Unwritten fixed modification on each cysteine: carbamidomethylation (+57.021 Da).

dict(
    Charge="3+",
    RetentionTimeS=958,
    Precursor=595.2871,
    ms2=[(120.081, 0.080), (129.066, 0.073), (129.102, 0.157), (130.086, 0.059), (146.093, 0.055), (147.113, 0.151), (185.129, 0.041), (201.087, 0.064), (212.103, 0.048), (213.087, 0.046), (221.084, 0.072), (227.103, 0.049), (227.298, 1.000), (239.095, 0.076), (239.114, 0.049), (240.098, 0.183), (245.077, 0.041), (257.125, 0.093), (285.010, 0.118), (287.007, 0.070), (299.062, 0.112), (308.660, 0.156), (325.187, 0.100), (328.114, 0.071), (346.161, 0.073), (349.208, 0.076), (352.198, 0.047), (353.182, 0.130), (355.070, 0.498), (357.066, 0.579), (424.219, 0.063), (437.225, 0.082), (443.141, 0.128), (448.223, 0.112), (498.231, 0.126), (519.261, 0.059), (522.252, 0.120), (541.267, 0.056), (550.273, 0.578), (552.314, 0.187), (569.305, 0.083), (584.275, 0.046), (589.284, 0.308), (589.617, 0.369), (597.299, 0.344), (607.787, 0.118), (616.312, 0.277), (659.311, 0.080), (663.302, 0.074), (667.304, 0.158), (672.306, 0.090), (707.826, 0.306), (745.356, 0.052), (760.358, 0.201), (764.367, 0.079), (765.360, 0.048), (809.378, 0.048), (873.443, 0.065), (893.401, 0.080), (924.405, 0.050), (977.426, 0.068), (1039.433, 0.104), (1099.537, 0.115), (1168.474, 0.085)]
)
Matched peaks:
m/z 147.113: y1
m/z 522.252: y5
m/z 659.311: y6
m/z 760.358: y7
m/z 873.443: y8
m/z 437.225: y8++
m/z 1099.537: y10
m/z 550.273: y10++
m/z 607.787: y11++
m/z 672.306: y12++
m/z 707.826: y13++
m/z 764.367: y14++
m/z 257.125: b2
m/z 129.102: y1-H2O
m/z 130.086: y1-NH3
m/z 541.267: y10-H2O++
m/z 663.302: y12-H2O++
m/z 239.114: b2-H2O
m/z 240.098: b2-NH3
m/z 352.198: b3-H2O
m/z 353.182: b3-NH3
m/z 424.219: b4-NH3
m/z 667.304: b6-H2O
m/z 893.401: b8-H2O
m/z 589.284: precursor-H2O+++
m/z 589.617: precursor-NH3+++
m/z 185.129: IA internal
m/z 201.087: AE internal
m/z 213.087: DP internal
m/z 227.103: PE internal
m/z 245.077: ED internal
Peptide candidates:
#1 QQIAEDPELTHSSSNK, probability 0.99
Elemental formula: C73H118N22O30 | Share of listed intensity explained: 44% | Cleavages seen: 10 of 15 | From protein: Ras-related protein Rab-23 (RAB23, Q9ULC3) | Protein positions: 175-190 | Protein's organism: Homo sapiens | Neutral mass: 1782.839 Da

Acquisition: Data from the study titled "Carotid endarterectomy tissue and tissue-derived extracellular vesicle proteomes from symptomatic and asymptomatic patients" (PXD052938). Sample organism: Homo sapiens. For digestion, trypsin was used. The instrument in this experiment was Orbitrap Exploris 480; ions were fragmented by HCD.